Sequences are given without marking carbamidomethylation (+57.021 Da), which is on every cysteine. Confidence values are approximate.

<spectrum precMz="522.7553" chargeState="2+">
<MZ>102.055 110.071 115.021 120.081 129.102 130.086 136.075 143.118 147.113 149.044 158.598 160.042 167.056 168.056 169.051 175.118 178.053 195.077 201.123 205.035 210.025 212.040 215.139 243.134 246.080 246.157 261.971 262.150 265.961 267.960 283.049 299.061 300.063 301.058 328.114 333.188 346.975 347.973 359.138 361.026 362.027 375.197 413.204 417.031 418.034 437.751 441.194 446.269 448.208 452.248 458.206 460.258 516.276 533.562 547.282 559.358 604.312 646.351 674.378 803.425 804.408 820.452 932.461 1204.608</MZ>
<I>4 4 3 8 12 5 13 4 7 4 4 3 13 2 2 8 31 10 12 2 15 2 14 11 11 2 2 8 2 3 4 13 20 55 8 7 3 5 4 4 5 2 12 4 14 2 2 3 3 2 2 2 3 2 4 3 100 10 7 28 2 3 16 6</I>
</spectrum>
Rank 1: (pyro)-QTDIPCTVK
Probability correct: 85%
Alternative assignments: another sequence or form, probability 15%
Mods: cyclisation to pyroglutamate on the N-terminus
Elemental formula: C44H73N11O16S
Precursor error: +0.3 ppm
Share of listed intensity explained: 28%
Bond coverage: 3 of 8
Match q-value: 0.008
Fragment ions:
  129.102 y1-H2O
  130.086 y1-NH3
  147.113 y1
  195.077 b2-H2O
  328.114 b3
  359.138 int(PCT)
  413.204 a4
  441.194 b4
  458.206 int(PCTV)
  604.312 y5

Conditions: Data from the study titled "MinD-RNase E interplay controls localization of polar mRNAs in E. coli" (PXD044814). Organism(s): Escherichia coli. Recorded for this sample: strain: chi1488 (minicell-producing); material: minicells (cell poles); extract: anti-GFP pull-down of MS2-GFP-bound RNA, on-bead tryptic digest. Cleaved with trypsin. Acquired on Q Exactive Plus. Charge deconvolution was applied to those fragments whose charge was readable.